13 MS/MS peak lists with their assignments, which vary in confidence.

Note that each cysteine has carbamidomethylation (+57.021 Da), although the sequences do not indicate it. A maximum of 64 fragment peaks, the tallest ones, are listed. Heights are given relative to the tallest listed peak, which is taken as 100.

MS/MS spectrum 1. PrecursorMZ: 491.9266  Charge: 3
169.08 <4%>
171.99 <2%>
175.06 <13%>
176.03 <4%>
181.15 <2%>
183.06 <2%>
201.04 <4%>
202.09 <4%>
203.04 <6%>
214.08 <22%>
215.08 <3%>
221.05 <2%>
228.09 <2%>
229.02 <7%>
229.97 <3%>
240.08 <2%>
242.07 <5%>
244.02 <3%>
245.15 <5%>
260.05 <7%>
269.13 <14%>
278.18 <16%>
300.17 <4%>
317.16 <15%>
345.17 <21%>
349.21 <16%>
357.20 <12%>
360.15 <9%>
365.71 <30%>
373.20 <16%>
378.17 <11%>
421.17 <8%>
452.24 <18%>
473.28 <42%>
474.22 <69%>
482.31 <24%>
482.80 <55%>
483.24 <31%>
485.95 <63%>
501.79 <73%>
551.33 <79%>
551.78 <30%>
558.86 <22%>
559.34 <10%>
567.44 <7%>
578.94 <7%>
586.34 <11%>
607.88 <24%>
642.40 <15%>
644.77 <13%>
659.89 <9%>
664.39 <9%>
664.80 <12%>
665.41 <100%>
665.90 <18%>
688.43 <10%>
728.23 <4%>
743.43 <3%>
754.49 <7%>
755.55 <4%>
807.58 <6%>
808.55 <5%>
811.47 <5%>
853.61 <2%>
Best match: GSDLVVTAVDEGRR
Reliability: 0.98
Matched intensity: 44%
Fragment annotation: 175.06 y1 | 242.07 b3-H2O | 260.05 b3 | 345.17 a4 | 373.20 b4 | 452.24 y8^2 | 473.28 y13^3 | 485.95 precursor-H2O^3 | 501.79 y9^2 | 551.33 y10^2 | 607.88 y11^2 | 665.41 y12^2 | 743.43 b8

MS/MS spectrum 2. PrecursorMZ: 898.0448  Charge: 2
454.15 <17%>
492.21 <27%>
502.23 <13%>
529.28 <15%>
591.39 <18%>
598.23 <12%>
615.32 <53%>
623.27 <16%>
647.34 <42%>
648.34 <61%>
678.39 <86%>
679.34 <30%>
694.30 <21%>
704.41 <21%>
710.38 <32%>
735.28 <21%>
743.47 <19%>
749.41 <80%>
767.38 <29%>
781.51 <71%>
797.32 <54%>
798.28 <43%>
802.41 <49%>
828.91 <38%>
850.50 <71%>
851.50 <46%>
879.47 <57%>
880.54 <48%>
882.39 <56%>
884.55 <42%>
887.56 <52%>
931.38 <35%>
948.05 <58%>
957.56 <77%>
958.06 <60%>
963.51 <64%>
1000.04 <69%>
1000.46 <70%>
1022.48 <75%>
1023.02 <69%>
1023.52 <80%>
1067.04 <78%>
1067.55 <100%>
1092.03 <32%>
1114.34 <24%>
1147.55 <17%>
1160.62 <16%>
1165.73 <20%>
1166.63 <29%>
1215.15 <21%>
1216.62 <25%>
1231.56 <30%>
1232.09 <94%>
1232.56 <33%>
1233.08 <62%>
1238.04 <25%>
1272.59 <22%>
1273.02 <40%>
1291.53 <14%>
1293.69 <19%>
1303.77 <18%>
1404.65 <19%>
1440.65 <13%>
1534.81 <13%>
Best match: unknown

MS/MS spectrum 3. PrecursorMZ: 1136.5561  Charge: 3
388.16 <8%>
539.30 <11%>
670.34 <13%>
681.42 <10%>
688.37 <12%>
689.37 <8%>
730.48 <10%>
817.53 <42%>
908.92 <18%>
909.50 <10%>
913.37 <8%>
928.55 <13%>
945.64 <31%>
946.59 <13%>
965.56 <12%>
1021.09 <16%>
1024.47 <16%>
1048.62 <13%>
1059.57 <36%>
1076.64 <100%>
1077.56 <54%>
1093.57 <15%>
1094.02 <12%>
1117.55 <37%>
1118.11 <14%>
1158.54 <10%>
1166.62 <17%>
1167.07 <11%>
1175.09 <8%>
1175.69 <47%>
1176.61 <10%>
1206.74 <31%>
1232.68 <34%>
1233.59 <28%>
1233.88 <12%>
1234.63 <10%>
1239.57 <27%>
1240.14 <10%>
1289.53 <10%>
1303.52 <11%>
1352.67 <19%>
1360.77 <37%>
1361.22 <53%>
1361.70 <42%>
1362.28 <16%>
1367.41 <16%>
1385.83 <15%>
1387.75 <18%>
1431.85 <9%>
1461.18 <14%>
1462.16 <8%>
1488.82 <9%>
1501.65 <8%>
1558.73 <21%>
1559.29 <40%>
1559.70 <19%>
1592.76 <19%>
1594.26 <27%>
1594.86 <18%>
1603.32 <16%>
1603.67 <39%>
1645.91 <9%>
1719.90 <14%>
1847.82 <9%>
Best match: MDIQTVDQQYQQLQQEAQGVMQSLQTLAGK
Reliability: 0.99
Matched intensity: 50%
Fragment annotation: 388.16 y4 | 670.34 b6-H2O | 688.37 b6 | 730.48 y7 | 817.53 y8 | 908.92 y17^2 | 913.37 b8-H2O | 928.55 y9-NH3 | 945.64 y9 | 946.59 y9 iso1 | 965.56 y18^2 | 1024.47 b17^2 | 1059.57 b9 | 1076.64 y10 | 1077.56 y10 iso1 | 1093.57 y20^2 | 1175.09 y21^2 | 1175.69 y11 | 1176.61 y11 iso1 | 1232.68 y12 | 1233.59 y12 iso1 | 1239.57 y22^2 | 1303.52 y23^2 | 1360.77 y13 | 1431.85 y14 | 1461.18 y26^2 | 1719.90 b14 | 1847.82 b15

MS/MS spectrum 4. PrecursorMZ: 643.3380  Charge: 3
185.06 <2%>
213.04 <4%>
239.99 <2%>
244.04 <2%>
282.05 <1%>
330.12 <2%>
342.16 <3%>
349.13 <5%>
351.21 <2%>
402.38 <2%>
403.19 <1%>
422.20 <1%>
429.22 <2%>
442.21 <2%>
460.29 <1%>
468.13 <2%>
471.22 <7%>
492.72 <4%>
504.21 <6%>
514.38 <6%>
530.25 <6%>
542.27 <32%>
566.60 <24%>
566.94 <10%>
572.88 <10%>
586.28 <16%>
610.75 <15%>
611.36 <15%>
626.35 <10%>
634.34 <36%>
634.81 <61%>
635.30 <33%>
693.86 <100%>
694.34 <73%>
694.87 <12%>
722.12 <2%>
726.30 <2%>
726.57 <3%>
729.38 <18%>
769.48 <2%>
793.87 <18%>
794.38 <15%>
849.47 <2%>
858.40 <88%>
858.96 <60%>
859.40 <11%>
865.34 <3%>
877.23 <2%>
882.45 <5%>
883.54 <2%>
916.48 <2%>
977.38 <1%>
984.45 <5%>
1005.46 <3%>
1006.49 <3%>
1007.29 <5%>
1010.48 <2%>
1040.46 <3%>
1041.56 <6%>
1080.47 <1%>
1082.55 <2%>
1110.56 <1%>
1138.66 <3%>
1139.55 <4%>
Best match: VIEEAPAPGIHPEQRER
Reliability: 0.90
Matched intensity: 40%
Protein: Biotin carboxylase (BAE27_11830, A0A1E7YWQ9)
Organism: Acidithiobacillus caldus
Fragment annotation: 213.04 b2 | 342.16 b3 | 442.21 y3-H2O | 460.29 y3 | 471.22 b4 | 542.27 b5 | 572.88 y15^3 | 610.75 y16^3 | 611.36 a6 | 693.86 y12^2 | 729.38 y13^2 | 793.87 y14^2 | 858.40 y15^2

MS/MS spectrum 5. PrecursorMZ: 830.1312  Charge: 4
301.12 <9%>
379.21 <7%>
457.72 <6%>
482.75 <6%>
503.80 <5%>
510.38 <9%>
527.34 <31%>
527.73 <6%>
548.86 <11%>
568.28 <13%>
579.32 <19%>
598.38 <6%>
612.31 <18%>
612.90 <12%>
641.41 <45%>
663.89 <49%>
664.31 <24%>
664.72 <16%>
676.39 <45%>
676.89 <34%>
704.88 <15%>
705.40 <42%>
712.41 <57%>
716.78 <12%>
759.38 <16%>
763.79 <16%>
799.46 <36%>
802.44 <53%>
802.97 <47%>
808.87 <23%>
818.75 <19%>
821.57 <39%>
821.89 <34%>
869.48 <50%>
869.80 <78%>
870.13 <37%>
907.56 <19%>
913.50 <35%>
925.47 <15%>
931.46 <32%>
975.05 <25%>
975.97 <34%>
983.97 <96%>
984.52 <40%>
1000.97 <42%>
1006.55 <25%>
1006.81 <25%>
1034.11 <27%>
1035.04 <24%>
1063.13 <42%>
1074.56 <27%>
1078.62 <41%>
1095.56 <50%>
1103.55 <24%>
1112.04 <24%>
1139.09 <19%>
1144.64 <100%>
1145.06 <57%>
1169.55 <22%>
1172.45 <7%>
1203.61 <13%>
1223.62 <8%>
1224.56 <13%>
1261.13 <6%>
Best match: AYRGMGSLGAMQQGSADRYFQENSANPEGPK
Reliability: 0.99
Matched intensity: 44%
Protein: Inosine-5'-monophosphate dehydrogenase (guaB, A0A1E7YKA4)
Organism: Acidithiobacillus caldus
Fragment annotation: 301.12 y3 | 457.72 y9^2 | 482.75 b10^2 | 510.38 y5-NH3 | 527.34 y5 | 579.32 b5 | 612.31 b12^2 | 641.41 y6 | 676.39 b13^2 | 704.88 b14^2 | 712.41 y7 | 716.78 b20^3 | 799.46 y8 | 802.44 b22^3 | 869.80 b24^3 | 913.50 y9 | 931.46 b26^3 | 975.05 y18-H2O^2 | 983.97 y18^2 | 1000.97 b19^2 | 1006.55 b28^3 | 1074.56 b20^2 | 1095.56 b11 | 1112.04 y20^2 | 1223.62 b12

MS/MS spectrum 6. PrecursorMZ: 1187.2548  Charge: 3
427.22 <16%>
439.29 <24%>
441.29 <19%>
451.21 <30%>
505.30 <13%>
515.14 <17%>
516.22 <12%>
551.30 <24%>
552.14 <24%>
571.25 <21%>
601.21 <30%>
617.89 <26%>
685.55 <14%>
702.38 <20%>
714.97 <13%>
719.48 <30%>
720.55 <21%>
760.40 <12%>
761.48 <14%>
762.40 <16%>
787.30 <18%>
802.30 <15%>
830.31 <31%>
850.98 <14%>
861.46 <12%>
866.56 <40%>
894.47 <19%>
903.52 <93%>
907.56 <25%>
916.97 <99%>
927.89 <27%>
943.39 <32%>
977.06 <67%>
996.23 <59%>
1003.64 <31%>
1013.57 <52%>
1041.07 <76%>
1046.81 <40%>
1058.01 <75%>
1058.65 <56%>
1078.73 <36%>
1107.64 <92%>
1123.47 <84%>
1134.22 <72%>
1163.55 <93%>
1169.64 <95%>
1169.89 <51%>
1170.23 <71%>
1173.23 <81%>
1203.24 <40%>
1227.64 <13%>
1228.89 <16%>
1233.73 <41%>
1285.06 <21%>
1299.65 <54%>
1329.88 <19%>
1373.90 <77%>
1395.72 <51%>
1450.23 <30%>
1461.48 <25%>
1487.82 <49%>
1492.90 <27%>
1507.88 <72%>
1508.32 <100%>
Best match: unassigned

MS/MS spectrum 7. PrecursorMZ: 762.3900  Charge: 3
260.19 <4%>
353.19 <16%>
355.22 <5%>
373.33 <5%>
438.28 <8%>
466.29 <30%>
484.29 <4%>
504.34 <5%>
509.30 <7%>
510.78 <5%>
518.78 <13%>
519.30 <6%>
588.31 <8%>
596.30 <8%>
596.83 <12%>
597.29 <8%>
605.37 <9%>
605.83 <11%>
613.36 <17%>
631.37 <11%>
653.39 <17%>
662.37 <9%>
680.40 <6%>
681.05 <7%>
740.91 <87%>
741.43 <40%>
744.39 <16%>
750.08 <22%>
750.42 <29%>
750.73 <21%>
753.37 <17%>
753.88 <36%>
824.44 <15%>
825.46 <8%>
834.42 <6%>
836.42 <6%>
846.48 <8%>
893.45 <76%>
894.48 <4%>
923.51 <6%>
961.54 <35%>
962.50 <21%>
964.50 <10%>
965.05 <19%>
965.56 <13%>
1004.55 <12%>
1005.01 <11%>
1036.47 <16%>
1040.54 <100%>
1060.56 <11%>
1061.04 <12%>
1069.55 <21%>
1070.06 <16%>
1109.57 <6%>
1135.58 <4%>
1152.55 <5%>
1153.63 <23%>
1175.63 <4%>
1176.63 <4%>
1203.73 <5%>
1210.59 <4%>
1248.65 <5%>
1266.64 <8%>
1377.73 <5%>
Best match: not identified

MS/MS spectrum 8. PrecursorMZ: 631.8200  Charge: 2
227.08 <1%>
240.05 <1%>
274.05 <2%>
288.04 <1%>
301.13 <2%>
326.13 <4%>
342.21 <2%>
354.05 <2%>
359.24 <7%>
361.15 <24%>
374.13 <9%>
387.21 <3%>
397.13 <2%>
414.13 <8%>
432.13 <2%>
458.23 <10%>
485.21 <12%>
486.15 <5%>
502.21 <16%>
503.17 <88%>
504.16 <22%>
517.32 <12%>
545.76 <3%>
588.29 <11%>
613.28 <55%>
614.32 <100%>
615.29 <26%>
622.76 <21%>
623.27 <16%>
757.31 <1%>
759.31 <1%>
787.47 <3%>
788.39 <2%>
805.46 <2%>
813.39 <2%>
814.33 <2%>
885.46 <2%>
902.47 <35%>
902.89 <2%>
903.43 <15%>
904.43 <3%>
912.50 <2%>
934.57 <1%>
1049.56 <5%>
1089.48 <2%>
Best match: GRHVTVHDGER
Reliability: 0.80
Fragment annotation: 361.15 y3 | 432.13 b4-H2O | 458.23 y4-H2O | 613.28 y5 | 622.76 precursor-H2O^2 | 787.47 b7 | 788.39 b7 iso1 | 813.39 y7 | 885.46 b8-NH3 | 902.47 b8 | 1049.56 y9

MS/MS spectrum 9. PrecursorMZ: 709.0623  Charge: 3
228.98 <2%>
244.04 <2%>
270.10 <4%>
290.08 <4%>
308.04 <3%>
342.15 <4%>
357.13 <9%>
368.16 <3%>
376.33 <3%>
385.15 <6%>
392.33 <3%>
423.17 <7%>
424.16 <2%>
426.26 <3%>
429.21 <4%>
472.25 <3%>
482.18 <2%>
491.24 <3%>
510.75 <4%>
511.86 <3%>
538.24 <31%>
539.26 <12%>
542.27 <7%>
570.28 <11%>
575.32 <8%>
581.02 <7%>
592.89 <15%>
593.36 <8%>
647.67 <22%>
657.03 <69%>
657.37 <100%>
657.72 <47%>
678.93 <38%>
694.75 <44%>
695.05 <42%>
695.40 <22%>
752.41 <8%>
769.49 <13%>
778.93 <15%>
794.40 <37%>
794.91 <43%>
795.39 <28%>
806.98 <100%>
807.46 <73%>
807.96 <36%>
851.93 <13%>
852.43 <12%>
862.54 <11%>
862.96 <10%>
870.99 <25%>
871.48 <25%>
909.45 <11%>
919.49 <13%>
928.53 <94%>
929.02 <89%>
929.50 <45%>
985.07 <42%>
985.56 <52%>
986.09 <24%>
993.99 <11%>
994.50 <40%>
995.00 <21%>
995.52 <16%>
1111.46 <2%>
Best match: no reliable match

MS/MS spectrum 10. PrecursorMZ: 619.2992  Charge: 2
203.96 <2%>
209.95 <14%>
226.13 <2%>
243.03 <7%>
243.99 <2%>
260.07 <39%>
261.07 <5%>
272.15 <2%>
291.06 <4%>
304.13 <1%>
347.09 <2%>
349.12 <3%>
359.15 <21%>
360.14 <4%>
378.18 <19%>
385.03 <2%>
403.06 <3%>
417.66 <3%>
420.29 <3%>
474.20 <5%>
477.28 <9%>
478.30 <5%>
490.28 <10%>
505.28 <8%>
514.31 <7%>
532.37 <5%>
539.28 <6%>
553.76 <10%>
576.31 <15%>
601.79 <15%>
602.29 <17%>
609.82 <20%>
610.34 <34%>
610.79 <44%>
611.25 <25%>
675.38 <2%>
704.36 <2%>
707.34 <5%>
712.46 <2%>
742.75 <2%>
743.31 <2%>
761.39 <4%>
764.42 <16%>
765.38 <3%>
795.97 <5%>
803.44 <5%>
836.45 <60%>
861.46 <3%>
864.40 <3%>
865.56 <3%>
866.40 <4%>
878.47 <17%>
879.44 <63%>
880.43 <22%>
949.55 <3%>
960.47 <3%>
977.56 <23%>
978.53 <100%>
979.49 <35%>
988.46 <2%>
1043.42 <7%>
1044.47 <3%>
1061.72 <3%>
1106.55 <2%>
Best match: unidentified

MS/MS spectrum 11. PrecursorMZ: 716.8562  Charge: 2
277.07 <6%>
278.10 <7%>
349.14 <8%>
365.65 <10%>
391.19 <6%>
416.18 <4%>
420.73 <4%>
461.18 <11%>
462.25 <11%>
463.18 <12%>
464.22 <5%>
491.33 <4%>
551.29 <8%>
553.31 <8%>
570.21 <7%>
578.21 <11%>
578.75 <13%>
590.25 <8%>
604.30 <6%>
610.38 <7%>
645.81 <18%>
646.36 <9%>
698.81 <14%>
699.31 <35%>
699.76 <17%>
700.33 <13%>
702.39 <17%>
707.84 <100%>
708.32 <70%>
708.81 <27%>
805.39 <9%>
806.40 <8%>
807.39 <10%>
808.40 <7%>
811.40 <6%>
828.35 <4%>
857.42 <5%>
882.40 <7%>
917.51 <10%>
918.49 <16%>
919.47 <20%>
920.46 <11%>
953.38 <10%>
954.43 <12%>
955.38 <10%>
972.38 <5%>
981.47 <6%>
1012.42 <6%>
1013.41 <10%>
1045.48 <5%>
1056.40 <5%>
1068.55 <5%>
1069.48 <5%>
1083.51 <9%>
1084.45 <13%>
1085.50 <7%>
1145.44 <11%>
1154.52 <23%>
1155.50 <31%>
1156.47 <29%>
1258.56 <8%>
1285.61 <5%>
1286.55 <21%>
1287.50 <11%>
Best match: unassigned

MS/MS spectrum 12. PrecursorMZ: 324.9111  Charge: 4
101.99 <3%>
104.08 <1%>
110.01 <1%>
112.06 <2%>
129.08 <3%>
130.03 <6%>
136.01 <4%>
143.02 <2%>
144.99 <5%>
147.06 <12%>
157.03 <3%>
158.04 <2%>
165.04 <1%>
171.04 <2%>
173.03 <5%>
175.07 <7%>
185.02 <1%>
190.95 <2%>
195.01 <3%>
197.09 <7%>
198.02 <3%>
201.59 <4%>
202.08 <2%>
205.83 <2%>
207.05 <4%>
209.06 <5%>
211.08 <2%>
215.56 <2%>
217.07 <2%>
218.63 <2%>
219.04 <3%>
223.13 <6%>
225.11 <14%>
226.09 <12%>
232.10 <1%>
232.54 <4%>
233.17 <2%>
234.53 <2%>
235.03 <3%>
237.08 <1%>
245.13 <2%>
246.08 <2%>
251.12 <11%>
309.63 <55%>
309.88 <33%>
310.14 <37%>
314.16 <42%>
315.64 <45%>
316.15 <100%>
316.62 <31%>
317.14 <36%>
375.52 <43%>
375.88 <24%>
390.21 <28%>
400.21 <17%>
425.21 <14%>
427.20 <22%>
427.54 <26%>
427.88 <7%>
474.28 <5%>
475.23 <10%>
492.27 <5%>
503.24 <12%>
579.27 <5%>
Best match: no peptide assigned

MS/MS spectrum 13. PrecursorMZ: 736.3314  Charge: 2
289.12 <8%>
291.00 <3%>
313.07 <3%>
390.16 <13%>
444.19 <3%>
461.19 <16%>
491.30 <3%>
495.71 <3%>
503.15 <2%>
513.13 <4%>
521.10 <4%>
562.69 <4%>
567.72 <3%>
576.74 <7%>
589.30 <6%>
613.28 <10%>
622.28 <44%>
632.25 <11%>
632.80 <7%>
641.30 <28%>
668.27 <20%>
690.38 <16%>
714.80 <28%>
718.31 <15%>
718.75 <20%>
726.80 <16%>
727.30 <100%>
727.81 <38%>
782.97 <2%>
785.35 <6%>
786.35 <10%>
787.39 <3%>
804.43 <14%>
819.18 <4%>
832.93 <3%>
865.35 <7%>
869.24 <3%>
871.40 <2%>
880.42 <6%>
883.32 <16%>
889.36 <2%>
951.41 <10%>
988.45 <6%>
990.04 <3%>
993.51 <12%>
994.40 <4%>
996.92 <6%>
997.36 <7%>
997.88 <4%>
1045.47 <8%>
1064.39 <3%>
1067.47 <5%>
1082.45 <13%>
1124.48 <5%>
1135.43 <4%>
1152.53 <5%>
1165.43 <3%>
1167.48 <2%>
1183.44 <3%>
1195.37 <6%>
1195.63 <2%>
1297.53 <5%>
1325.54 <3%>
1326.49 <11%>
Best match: no reliable match

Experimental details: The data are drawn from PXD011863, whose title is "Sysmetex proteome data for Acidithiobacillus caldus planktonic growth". Species sampled: Acidithiobacillus caldus. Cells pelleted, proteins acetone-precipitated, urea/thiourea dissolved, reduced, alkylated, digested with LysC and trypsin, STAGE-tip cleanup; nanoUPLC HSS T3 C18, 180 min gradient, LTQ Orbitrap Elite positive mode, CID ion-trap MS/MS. Cleavage enzyme: trypsin. Analysis was carried out on LTQ Orbitrap Elite. MS2 resolution: low (0.5 m/z tolerance).